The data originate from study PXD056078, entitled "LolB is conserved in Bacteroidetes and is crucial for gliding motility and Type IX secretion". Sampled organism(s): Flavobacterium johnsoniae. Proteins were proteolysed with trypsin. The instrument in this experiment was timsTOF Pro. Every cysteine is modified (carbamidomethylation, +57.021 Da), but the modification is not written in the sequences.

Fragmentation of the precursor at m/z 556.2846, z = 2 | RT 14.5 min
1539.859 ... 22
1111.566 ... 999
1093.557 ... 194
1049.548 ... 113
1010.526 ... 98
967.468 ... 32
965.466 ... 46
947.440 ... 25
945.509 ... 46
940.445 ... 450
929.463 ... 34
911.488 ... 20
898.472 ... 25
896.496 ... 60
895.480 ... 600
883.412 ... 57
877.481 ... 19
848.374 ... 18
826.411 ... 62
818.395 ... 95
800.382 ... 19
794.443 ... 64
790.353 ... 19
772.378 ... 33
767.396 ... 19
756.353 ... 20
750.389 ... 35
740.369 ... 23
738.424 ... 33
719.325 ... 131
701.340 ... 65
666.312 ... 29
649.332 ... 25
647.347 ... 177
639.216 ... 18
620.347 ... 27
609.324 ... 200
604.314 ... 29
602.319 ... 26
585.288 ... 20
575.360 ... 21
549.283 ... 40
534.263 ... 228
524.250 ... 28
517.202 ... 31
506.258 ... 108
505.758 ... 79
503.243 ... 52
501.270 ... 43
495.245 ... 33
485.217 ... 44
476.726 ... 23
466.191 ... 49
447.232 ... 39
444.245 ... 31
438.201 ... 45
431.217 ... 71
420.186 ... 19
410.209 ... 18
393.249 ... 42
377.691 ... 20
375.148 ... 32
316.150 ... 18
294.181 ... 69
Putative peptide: TDTGKTDVFK (confident)
Chemical formula: C48H78N12O18
Precursor error: -0.9 ppm
Matched intensity: 50%
Observed mass: 1110.555 Da
Assigned peaks: 294.181 -> y2, 316.150 -> internal TDV, 375.148 -> b4, 393.249 -> y3, 444.245 -> internal KTDV, 503.243 -> b5, 505.758 -> y9^2, 609.324 -> y5, 719.325 -> b7, 794.443 -> y7, 800.382 -> b8-H2O, 818.395 -> b8, 877.481 -> y8-H2O, 895.480 -> y8, 947.440 -> b9-H2O, 965.466 -> b9, 1010.526 -> y9, 1111.566 -> parent